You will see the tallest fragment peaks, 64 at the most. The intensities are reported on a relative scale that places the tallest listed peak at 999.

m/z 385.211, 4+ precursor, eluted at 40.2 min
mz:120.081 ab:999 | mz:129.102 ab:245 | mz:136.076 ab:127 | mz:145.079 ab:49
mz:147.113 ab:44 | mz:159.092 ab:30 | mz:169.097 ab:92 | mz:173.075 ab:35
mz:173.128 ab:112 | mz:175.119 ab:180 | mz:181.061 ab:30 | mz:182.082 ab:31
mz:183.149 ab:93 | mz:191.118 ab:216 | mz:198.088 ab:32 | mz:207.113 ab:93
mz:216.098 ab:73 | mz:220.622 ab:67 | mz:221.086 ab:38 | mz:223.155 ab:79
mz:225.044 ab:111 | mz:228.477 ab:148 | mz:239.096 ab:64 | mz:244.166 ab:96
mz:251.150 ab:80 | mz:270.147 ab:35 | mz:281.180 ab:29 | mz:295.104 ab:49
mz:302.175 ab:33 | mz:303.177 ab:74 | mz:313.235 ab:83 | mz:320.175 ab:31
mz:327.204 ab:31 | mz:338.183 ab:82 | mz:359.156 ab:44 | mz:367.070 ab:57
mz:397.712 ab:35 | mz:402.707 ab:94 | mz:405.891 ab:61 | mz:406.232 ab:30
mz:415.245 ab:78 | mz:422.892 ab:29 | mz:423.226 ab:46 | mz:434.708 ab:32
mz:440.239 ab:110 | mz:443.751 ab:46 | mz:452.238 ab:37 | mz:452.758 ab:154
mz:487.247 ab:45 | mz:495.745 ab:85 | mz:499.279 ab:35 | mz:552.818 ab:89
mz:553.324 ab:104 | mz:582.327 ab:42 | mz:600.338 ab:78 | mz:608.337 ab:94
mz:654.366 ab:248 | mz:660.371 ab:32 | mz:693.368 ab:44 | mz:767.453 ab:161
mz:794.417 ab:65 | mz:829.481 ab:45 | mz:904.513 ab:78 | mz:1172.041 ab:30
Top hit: AFSQSIHLTLHQR
Assignment confidence: confident, 99%
Modified residues: none
Molecular formula: C68H108N22O19
Calculated mass: 1536.8161 Da
Explained intensity: 53%
Bonds covered: 9 of 12
From protein: Zinc finger protein 892 (ZNF892, A0A087WUV0)
Position in protein: 257-269
Species: Homo sapiens
Assigned peaks:
120.08: imm F
175.12: y1
191.12: a2
198.09: int(SQ-H2O)
216.10: int(SQ)
220.62: y3++
223.16: int(IH-CO)
251.15: int(IH)
302.18: y7+++
303.18: y2
320.18: int(SIH-H2O)
338.18: int(SIH)
440.24: y3
443.75: y7-H2O++
452.76: y7++
552.82: y9++
553.32: y4
608.34: y10-NH3++
654.37: y5
660.37: y11++
767.45: y6
904.51: y7

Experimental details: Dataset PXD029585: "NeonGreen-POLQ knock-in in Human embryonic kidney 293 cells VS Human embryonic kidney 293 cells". The biological source of the sample is Homo sapiens. Peptides were produced with trypsin as the protease. The instrument was Orbitrap Exploris 480, and the fragmentation method was HCD.